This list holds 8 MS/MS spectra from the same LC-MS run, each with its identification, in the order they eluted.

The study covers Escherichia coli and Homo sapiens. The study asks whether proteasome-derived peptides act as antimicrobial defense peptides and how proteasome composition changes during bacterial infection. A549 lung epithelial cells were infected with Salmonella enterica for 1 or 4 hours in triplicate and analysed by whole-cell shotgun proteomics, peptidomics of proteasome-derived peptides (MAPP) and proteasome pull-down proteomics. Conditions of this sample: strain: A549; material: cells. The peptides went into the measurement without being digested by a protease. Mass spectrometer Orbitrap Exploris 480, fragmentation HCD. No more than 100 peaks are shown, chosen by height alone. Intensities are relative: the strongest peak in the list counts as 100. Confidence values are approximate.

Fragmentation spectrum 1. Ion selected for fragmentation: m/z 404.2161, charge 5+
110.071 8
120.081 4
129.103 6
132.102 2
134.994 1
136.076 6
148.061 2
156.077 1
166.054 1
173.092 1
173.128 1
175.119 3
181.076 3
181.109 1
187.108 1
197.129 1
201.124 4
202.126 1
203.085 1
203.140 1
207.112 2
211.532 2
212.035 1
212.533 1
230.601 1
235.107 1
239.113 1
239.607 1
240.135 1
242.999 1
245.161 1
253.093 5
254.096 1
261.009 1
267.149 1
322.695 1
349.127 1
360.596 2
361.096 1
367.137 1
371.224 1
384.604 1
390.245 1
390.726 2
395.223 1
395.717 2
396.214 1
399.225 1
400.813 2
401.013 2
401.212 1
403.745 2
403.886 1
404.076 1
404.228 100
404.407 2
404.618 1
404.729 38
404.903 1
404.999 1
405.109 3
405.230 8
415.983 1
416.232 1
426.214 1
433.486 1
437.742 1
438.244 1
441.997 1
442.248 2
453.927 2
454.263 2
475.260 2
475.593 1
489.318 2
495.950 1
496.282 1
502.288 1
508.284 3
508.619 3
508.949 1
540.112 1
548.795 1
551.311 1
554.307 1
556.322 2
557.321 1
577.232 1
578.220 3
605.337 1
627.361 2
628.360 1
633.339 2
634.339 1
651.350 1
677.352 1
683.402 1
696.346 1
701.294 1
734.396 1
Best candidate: HDNKYIRYFPGHSKRV, probability 99%
Peak assignments:
| m/z | ion |
|---|---|
| 110.071 | H immonium |
| 120.081 | F immonium |
| 136.076 | Y immonium |
| 239.113 | b4-H2O 2+ |
| 239.607 | b4-NH3 2+ |
| 245.161 | y4 2+ |
| 253.093 | b2 |
| 254.096 | b2 13C |
| 349.127 | b3-H2O |
| 367.137 | b3 |
| 390.726 | y7 2+ |
| 400.813 | p-NH3 5+ |
| 401.013 | p-NH3 5+ 13C |
| 401.212 | p-NH3 5+ 13C2 |
| 416.232 | y10 3+ |
| 453.927 | y11 3+ |
| 454.263 | y11 3+ 13C |
| 489.318 | y4 |
| 508.284 | y12 3+ |
| 508.619 | y12 3+ 13C |
| 508.949 | y12 3+ 13C2 |
| 683.402 | y6 |
| 696.346 | b11 2+ |

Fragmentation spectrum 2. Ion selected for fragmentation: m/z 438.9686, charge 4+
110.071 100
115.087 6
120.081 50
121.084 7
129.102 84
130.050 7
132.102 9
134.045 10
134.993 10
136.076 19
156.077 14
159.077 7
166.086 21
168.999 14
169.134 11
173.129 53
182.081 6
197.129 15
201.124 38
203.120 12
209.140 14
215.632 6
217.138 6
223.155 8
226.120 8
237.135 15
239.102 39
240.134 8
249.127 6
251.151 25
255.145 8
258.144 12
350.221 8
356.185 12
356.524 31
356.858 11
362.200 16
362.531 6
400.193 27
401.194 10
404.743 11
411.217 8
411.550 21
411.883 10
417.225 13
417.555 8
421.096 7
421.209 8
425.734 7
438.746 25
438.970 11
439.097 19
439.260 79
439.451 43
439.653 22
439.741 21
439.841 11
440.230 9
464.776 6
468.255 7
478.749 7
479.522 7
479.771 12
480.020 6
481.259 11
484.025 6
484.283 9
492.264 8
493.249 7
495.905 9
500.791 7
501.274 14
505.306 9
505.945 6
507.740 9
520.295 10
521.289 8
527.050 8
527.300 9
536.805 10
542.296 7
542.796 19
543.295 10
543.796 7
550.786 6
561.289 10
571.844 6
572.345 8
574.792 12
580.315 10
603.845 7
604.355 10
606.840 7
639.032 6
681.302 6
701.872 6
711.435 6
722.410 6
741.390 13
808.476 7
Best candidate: HVLMPHESTVEHTHV, probability 99%
Peak assignments:
| m/z | ion |
|---|---|
| 110.071 | H immonium |
| 209.140 | a2 |
| 237.135 | b2 |
| 255.145 | y2 |
| 350.221 | b3 |
| 438.970 | p 4+ |
| 481.259 | b4 |
| 493.249 | y4 |
| 507.740 | b9-H2O 2+ |

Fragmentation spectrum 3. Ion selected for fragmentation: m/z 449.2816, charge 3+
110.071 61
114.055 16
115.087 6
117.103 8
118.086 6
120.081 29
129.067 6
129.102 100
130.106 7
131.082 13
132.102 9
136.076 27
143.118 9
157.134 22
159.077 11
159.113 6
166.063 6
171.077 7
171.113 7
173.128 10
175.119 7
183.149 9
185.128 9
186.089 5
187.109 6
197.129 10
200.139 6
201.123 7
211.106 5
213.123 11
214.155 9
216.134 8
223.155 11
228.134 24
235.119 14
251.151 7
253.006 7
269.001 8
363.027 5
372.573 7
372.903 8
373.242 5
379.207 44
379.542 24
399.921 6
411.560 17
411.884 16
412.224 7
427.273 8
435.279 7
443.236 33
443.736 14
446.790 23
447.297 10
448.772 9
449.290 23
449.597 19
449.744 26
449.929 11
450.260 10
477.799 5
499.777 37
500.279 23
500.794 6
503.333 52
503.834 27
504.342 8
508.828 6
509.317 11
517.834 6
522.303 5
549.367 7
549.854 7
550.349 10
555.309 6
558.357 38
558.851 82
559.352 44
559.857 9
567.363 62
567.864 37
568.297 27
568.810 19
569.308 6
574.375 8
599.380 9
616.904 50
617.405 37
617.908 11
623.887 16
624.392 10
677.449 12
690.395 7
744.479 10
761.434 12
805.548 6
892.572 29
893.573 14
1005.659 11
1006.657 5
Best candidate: (ac)-AVQISKKRKFV, probability 99%
Peak assignments:
| m/z | ion |
|---|---|
| 114.055 | b1 |
| 118.086 | y1 |
| 120.081 | F immonium |
| 185.128 | a2 |
| 197.129 | y3 2+ |
| 213.123 | b2 |
| 446.790 | y7 2+ |
| 503.333 | y8 2+ |
| 503.834 | y8 2+ 13C |
| 558.357 | y9-H2O 2+ |
| 558.851 | y9-NH3 2+ |
| 559.352 | y9-NH3 2+ 13C |
| 559.857 | y9-NH3 2+ 13C2 |
| 567.363 | y9 2+ |
| 567.864 | y9 2+ 13C |
| 616.904 | y10 2+ |
| 617.405 | y10 2+ 13C |
| 617.908 | y10 2+ 13C2 |
| 677.449 | y5 |
| 805.548 | y6 |
| 892.572 | y7 |
| 893.573 | y7 13C |
| 1005.659 | y8 |
| 1006.657 | y8 13C |

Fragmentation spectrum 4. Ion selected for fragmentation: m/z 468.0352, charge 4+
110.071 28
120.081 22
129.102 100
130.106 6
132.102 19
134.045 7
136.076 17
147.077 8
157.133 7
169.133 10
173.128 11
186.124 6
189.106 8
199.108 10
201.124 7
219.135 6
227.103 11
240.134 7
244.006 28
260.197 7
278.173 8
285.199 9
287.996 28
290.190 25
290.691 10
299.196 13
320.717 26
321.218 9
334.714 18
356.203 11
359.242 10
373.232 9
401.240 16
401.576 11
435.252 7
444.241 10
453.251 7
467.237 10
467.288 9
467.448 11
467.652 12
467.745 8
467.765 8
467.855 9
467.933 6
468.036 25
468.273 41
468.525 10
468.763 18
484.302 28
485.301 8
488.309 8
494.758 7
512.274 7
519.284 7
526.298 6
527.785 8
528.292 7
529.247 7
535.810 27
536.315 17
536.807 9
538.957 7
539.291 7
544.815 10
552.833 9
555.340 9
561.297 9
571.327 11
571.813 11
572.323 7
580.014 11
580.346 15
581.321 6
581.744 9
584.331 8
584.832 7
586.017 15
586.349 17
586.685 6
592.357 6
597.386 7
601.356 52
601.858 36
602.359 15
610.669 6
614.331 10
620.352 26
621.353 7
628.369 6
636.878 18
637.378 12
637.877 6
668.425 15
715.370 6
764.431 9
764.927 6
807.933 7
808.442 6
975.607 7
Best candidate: GRAAKLAPEFAKRNVKL, probability 99%
Peak assignments:
| m/z | ion |
|---|---|
| 120.081 | F immonium |
| 132.102 | y1 |
| 260.197 | y2 |
| 290.190 | b6-H2O 2+ |
| 290.691 | b6-H2O 2+ 13C |
| 299.196 | b6 2+ |
| 334.714 | b7 2+ |
| 356.203 | b4 |
| 401.240 | y10 3+ |
| 401.576 | y10 3+ 13C |
| 468.036 | p 4+ |
| 484.302 | b5 |
| 485.301 | b5 13C |
| 488.309 | y8 2+ |
| 552.833 | y9 2+ |
| 580.014 | b16 3+ |
| 580.346 | b16 3+ 13C |
| 592.357 | y10-H2O 2+ |
| 597.386 | b6 |
| 601.356 | y10 2+ |
| 601.858 | y10 2+ 13C |
| 602.359 | y10 2+ 13C2 |
| 628.369 | y11-NH3 2+ |
| 636.878 | y11 2+ |
| 637.378 | y11 2+ 13C |
| 637.877 | y11 2+ 13C2 |
| 668.425 | b7 |
| 975.607 | y8 |

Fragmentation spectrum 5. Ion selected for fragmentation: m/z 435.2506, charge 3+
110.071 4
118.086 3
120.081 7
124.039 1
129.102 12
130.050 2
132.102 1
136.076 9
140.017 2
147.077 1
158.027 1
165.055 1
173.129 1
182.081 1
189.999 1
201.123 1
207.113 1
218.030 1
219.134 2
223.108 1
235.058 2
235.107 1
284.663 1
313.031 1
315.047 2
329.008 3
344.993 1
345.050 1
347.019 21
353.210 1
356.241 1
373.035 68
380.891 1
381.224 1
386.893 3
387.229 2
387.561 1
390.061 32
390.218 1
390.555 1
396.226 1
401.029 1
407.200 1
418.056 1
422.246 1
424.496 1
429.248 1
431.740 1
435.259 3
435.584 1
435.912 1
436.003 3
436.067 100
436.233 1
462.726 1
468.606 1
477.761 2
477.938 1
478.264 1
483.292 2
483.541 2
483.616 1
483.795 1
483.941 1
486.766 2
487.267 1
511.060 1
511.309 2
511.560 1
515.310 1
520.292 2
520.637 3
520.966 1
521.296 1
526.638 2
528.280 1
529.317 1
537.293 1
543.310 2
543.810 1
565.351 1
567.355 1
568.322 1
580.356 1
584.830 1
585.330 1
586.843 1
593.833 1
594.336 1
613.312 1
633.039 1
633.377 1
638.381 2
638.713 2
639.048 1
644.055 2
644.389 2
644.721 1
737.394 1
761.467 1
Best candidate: RAKPDFKELTV, probability 90%
Peak assignments:
| m/z | ion |
|---|---|
| 118.086 | y1 |
| 120.081 | F immonium |
| 201.123 | y2-H2O |
| 219.134 | y2 |
| 284.663 | b5 2+ |
| 356.241 | b3 |
| 422.246 | b7 2+ |
| 429.248 | p-H2O 3+ |
| 477.761 | b8-H2O 2+ |
| 478.264 | b8-H2O 2+ 13C |
| 486.766 | b8 2+ |
| 487.267 | b8 2+ 13C |
| 543.310 | b9 2+ |
| 543.810 | b9 2+ 13C |
| 568.322 | b5 |
| 584.830 | b10-H2O 2+ |
| 585.330 | b10-H2O 2+ 13C |
| 593.833 | b10 2+ |
| 594.336 | b10 2+ 13C |

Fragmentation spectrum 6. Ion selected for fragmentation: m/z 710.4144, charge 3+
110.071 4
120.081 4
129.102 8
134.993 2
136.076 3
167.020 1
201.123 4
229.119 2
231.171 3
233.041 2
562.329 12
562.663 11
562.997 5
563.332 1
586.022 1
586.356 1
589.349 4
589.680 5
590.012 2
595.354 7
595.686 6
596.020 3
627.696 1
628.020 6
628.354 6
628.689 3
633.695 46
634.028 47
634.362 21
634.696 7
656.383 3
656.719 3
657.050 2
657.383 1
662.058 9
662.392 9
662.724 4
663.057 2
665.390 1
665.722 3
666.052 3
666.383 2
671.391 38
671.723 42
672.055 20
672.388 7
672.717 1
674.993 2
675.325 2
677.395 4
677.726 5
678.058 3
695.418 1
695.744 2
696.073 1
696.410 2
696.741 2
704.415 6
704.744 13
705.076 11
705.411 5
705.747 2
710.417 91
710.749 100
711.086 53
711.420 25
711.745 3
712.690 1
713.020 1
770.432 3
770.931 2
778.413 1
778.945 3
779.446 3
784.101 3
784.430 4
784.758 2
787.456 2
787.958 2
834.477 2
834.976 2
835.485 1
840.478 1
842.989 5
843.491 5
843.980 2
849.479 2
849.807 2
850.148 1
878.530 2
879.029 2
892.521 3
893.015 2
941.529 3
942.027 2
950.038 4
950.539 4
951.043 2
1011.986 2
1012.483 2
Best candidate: GRIGRLVTRAAFNSGKVDIV, probability 90%
Peak assignments:
| m/z | ion |
|---|---|
| 120.081 | F immonium |
| 231.171 | y2 |
| 704.415 | p-H2O 3+ |
| 704.744 | p-NH3 3+ |
| 705.076 | p-NH3 3+ 13C |
| 705.411 | p-NH3 3+ 13C2 |
| 705.747 | p-NH3 3+ 13C3 |
| 710.417 | p 3+ |
| 710.749 | p 3+ 13C |
| 711.086 | p 3+ 13C2 |
| 711.420 | p 3+ 13C3 |
| 770.432 | b15-NH3 2+ |
| 770.931 | b15-NH3 2+ 13C |
| 778.945 | b15 2+ |
| 779.446 | b15 2+ 13C |
| 834.477 | b16-NH3 2+ |
| 834.976 | b16-NH3 2+ 13C |
| 835.485 | b16-NH3 2+ 13C2 |
| 842.989 | b16 2+ |
| 843.491 | b16 2+ 13C |
| 892.521 | b17 2+ |
| 893.015 | b17 2+ 13C |
| 941.529 | b18-NH3 2+ |
| 942.027 | b18-NH3 2+ 13C |
| 950.038 | b18 2+ |
| 950.539 | b18 2+ 13C |
| 951.043 | b18 2+ 13C2 |

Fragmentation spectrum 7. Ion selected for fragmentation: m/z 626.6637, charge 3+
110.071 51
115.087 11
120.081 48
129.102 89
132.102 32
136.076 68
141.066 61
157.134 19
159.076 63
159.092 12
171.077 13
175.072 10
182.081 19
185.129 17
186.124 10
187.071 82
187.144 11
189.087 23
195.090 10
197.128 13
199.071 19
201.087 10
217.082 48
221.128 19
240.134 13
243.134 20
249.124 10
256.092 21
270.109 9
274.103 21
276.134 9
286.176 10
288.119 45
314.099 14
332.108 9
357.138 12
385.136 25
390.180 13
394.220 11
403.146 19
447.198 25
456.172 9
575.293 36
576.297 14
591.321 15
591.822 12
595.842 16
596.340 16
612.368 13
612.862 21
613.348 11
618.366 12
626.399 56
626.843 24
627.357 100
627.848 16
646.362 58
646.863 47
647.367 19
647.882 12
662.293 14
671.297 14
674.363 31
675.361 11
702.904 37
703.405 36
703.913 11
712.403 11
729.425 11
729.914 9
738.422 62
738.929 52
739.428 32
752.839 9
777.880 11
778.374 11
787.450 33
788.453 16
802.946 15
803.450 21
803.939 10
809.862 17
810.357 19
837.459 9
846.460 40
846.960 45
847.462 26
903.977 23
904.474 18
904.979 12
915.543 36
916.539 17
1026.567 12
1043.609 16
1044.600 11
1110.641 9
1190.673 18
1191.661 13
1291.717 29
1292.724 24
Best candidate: ADSEAITFQKLVKGHAY, probability 99%
Peak assignments:
| m/z | ion |
|---|---|
| 110.071 | H immonium |
| 120.081 | F immonium |
| 136.076 | Y immonium |
| 157.134 | internal AI-CO |
| 159.076 | a2 |
| 182.081 | y1 |
| 185.129 | internal AI |
| 186.124 | internal KG |
| 187.071 | b2 |
| 189.087 | internal SE-CO |
| 199.071 | internal SE-H2O |
| 201.087 | internal EA |
| 217.082 | internal SE |
| 221.128 | internal TF-CO |
| 249.124 | internal TF |
| 256.092 | b3-H2O |
| 270.109 | internal SEA-H2O |
| 274.103 | b3 |
| 276.134 | internal FQ |
| 286.176 | internal AIT |
| 288.119 | internal SEA |
| 314.099 | internal DSE-H2O |
| 332.108 | internal DSE |
| 385.136 | b4-H2O |
| 390.180 | y3 |
| 394.220 | internal KGHA |
| 403.146 | b4 |
| 447.198 | y4 |
| 456.172 | b5-H2O |
| 575.293 | y5 |
| 576.297 | y5 13C |
| 595.842 | y10 2+ |
| 596.340 | y10 2+ 13C |
| 646.362 | y11 2+ |
| 646.863 | y11 2+ 13C |
| 647.367 | y11 2+ 13C2 |
| 674.363 | y6 |
| 675.361 | y6 13C |
| 702.904 | y12 2+ |
| 703.405 | y12 2+ 13C |
| 729.425 | y13-H2O 2+ |
| 729.914 | y13-NH3 2+ |
| 738.422 | y13 2+ |
| 738.929 | y13 2+ 13C |
| 739.428 | y13 2+ 13C2 |
| 787.450 | y7 |
| 788.453 | y7 13C |
| 802.946 | y14 2+ |
| 803.450 | y14 2+ 13C |
| 837.459 | y15-H2O 2+ |
| 846.460 | y15 2+ |
| 846.960 | y15 2+ 13C |
| 847.462 | y15 2+ 13C2 |
| 903.977 | y16 2+ |
| 904.474 | y16 2+ 13C |
| 904.979 | y16 2+ 13C2 |
| 915.543 | y8 |
| 916.539 | y8 13C |
| 1026.567 | y9-NH3 |
| 1043.609 | y9 |
| 1190.673 | y10 |
| 1291.717 | y11 |
| 1292.724 | y11 13C |

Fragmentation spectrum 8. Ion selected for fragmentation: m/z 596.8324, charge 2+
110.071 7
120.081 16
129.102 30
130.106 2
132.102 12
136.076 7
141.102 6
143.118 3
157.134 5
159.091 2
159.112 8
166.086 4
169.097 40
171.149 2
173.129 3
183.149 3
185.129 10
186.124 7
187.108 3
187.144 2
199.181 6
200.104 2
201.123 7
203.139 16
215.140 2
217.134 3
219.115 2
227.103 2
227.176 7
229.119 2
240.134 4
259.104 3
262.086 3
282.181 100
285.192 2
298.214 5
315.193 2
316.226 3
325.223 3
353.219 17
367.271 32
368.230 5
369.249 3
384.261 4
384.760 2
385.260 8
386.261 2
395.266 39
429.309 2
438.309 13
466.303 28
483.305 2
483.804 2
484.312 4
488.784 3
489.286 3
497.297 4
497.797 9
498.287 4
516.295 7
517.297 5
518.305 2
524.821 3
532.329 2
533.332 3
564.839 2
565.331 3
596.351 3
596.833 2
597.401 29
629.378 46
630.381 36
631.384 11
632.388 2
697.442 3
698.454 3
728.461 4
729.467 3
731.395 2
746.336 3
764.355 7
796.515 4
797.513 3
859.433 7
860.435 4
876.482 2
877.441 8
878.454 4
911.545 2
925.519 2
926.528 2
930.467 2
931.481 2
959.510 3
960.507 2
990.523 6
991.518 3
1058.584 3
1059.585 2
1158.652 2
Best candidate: SGNFEKTILAL, probability 90%
Peak assignments:
| m/z | ion |
|---|---|
| 120.081 | F immonium |
| 132.102 | y1 |
| 185.129 | y2-H2O |
| 203.139 | y2 |
| 259.104 | b3 |
| 298.214 | y3-H2O |
| 316.226 | y3 |
| 429.309 | y4 |
| 516.295 | y9-NH3 2+ |
| 596.833 | p 2+ |
| 746.336 | b7-H2O |
| 764.355 | b7 |
| 859.433 | b8-H2O |
| 860.435 | b8-H2O 13C |
| 877.441 | b8 |
| 990.523 | b9 |
| 991.518 | b9 13C |